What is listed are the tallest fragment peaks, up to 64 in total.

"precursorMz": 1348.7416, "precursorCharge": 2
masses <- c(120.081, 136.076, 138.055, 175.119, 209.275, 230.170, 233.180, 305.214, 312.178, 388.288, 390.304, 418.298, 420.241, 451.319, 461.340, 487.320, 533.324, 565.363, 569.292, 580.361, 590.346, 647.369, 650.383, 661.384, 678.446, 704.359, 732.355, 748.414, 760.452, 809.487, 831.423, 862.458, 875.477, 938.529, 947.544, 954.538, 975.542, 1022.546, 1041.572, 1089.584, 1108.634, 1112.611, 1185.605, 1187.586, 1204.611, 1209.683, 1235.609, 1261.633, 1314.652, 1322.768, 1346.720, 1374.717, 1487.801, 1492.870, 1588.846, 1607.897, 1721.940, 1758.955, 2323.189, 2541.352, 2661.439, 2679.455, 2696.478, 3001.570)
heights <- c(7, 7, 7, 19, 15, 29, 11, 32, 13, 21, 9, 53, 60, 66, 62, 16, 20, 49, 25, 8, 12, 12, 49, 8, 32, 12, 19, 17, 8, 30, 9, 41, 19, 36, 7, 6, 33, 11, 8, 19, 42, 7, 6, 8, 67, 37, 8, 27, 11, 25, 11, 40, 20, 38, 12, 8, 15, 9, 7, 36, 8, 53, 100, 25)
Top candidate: (tmtpro)-DLGGTNLNDGLLTGIEMLNK(tmtpro)
Confidence: 99%
Modified residues: a TMTpro tag on the N-terminus and a TMTpro tag on K20
Molecular formula: C104[13C]14H200N26[15N]4O38S
Calculated monoisotopic mass: 2695.4712 Da
Precursor error: -0.9 ppm
Matched intensity: 60%
Bonds covered: 18 of 19
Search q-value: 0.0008
Protein match: Inter-alpha-trypsin inhibitor heavy chain H3 (LOC103062259, A0A9F2RDP0)
Protein's organism: Python bivittatus
Residues the ladder does not order: G14-I15
Labelled peaks: 451.319 (y1), 565.363 (y2), 678.446 (y3), 809.487 (y4), 938.529 (y5), 1108.634 (y7), 1209.683 (y8), 1322.768 (y9), 1492.870 (y11), 1607.897 (y12), 1721.940 (y13), 420.241 (b1), 533.324 (b2), 590.346 (b3), 647.369 (b4), 748.414 (b5), 862.458 (b6), 975.542 (b7), 1089.584 (b8), 1204.611 (b9), 1261.633 (b10), 1374.717 (b11), 1487.801 (b12), 1588.846 (b13), 1758.955 (b15), 1187.586 (b9-NH3), 947.544 (a7), 1346.720 (a11), 2696.478 (p), 305.214 (tag ion)

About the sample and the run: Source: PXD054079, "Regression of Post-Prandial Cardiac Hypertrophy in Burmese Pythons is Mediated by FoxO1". Sample source (organism): Python bivittatus. Experimental condition: material: heart ventricle tissue; mixed: pooled feeding timepoints (TMT multiplex). Cleaved with trypsin. Data acquired on Q Exactive HF-X. Where isotope peaks gave a fragment's charge, it was converted to its singly charged m/z.